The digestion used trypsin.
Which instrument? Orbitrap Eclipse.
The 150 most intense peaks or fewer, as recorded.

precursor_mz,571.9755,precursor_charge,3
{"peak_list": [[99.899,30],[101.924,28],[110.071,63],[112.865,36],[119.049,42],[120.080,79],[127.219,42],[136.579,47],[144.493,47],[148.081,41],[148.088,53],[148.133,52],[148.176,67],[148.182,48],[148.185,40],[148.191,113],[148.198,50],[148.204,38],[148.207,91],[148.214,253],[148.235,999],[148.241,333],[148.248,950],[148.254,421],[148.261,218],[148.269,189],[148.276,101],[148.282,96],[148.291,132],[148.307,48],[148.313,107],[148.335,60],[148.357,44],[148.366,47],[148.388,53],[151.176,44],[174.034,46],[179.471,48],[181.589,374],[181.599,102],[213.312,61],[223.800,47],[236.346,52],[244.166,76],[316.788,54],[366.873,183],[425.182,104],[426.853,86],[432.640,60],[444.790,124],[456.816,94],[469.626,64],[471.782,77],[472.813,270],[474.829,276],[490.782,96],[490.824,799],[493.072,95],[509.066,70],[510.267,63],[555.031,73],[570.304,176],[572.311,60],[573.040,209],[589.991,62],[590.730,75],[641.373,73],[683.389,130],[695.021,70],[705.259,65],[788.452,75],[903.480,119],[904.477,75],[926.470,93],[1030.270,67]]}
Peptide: HVLGYLQDFLFHPK 0.90
Share of listed intensity explained: 10%; Cleavages seen: 6 of 13; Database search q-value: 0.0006; Order not shown by the fragments: H1-Y5, L10-H12, P13-K14
Fragment ions:
570.304: b5
683.389: b6
903.480: y7
926.470: b8
120.080: F immonium
244.166: y2
904.477: y7+i
788.452: y6
641.373: y5
110.071: H immonium